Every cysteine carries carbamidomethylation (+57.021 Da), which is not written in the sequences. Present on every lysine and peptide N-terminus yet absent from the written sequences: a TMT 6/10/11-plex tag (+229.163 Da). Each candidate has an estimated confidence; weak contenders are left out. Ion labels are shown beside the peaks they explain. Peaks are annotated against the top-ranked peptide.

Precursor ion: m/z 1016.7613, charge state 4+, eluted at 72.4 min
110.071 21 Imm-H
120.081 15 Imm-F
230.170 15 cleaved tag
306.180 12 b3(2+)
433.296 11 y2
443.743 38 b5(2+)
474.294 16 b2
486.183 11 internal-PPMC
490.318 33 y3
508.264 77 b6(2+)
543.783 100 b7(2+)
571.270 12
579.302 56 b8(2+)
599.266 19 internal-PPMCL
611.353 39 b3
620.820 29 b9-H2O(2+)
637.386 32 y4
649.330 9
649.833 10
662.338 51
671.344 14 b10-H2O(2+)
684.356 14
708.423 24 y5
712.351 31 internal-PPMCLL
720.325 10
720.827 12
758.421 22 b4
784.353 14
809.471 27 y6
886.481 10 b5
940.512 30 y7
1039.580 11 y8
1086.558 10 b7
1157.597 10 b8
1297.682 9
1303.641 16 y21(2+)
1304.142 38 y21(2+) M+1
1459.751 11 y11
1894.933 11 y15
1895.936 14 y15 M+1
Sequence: MLHFQEAATTVPPMCLLPNSHYEQVMTAFGGK
Confidence: 99%
PTMs: only the fixed ones
Calculated monoisotopic mass: 4063.0234 Da
Precursor mass error: -1.8 ppm
Intensity explained: 85%
Cleavages seen: 17 of 31
Protein: 2-hydroxyacyl-CoA lyase 1 (Hacl1, Q9QXE0)
Location: 500-531

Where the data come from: The sample is from Mus musculus. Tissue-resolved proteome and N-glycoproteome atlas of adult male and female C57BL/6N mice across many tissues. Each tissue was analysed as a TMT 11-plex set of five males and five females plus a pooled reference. Recorded for this sample: strain: C57BL/6N; sex: male and female mixed in TMT set. The peptides result from digestion with trypsin. Fragmentation: HCD; instrument: Orbitrap Exploris 240.